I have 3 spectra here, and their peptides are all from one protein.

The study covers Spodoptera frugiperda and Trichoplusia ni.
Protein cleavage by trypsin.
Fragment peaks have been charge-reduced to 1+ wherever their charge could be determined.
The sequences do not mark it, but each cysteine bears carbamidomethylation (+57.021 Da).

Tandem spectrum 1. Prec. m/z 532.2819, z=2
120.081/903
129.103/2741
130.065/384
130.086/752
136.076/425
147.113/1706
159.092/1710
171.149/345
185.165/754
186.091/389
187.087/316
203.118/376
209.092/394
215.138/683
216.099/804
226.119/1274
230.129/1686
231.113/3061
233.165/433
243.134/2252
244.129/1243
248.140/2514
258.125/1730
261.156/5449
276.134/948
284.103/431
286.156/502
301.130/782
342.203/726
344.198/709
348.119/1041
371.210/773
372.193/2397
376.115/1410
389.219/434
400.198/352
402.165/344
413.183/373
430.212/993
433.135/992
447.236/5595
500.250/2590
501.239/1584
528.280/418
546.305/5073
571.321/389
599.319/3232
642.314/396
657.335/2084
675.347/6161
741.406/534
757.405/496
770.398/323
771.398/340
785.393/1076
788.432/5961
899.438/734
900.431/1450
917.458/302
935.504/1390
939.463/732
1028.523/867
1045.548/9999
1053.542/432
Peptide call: QFLEVWNK, confident
Peak annotations:
- y5+, 675.347
- y6+, 788.432
- y3+, 447.236
- y2+, 261.156
- y4+, 546.305
- b5-H2O+, 599.319
- y1-H2O+, 129.103
- b4-H2O+, 500.250
- a2+, 248.140
- b3-NH3+, 372.193
- internal LE, 243.134
- y5-H2O+, 657.335
- b2-H2O+, 258.125
- immonium W, 159.092
- y1+, 147.113
- b4-NH3+, 501.239
- b7-NH3+, 900.431
- y7+, 935.504
- y2-NH3+, 244.129
- b6-H2O+, 785.393
- y3-NH3+, 430.212
- b2+, 276.134
- immonium F, 120.081
- internal WN, 301.130
- b3-H2O+, 371.210
- y1-NH3+, 130.086
- b7-H2O+, 899.438
- internal LEV, 342.203
- internal LE-CO, 215.138
- internal VW, 286.156
- b3+, 389.219
- internal LEVW, 528.280
- internal VWN, 400.198
- y6-NH3+, 771.398
- b7+, 917.458

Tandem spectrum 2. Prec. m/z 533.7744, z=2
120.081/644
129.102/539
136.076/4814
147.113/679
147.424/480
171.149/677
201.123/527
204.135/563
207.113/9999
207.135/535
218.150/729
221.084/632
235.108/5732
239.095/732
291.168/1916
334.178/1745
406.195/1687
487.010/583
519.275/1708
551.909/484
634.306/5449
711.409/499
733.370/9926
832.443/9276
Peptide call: AYVVDIDSGK, confident
Peak annotations:
- a2+, 207.113
- y7+, 733.370
- y8+, 832.443
- b2+, 235.108
- y6+, 634.306
- immonium Y, 136.076
- y3+, 291.168
- b3+, 334.178
- y5+, 519.275
- y4+, 406.195
- y1+, 147.113
- y2+, 204.135
- y1-H2O+, 129.102

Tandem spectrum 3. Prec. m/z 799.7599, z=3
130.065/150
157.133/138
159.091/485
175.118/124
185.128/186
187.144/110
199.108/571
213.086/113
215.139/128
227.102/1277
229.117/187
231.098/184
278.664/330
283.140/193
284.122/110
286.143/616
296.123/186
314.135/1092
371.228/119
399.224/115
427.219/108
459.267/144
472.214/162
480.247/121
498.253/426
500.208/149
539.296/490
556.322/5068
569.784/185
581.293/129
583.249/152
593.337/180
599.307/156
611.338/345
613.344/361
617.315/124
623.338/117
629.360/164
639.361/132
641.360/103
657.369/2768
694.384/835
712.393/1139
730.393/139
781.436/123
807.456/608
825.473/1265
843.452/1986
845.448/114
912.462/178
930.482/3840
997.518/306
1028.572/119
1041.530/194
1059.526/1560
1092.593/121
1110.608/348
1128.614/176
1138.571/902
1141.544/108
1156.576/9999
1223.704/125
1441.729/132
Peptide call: LATETLTILDGLPESWTPGQVR, confident
Peak annotations:
- y10+, 1156.576
- y5+, 556.322
- y8+, 930.482
- y6+, 657.369
- y7+, 843.452
- y9+, 1059.526
- internal PE, 227.102
- b8-H2O+, 825.473
- b7-H2O+, 712.393
- internal PES, 314.135
- y10-H2O+, 1138.571
- internal LDG, 286.143
- internal TP, 199.108
- y5-NH3+, 539.296
- immonium W, 159.091
- b5-H2O+, 498.253
- b11-H2O+, 1110.608
- b6-H2O+, 611.338
- y5++, 278.664
- y9-H2O+, 1041.530
- internal PGQ, 283.140
- internal LD, 229.117
- internal PES-H2O, 296.123
- b2+, 185.128
- y10-H2O++, 569.784
- internal TE, 231.098
- y8-H2O+, 912.462
- b11+, 1128.614
- b6+, 629.360
- y4+, 459.267
- b7+, 730.393
- a2+, 157.133
- y13+, 1441.729
- y6-H2O+, 639.361
- internal TL, 215.139
- b12-H2O+, 1223.704
- y1+, 175.118
- internal ILDG, 399.224
- internal TE-H2O, 213.086
- internal TL-CO, 187.144
- internal LPES, 427.219

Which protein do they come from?
Acylamino-acid-releasing enzyme (LOC113492196, A0A7E5VAP2, Trichoplusia ni).

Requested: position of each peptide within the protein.
QFLEVWNK (105-112), LATETLTILDGLPESWTPGQVR (210-231), AYVVDIDSGK (371-380).

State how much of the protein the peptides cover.
Sequence coverage is 6% (40 of 712 residues).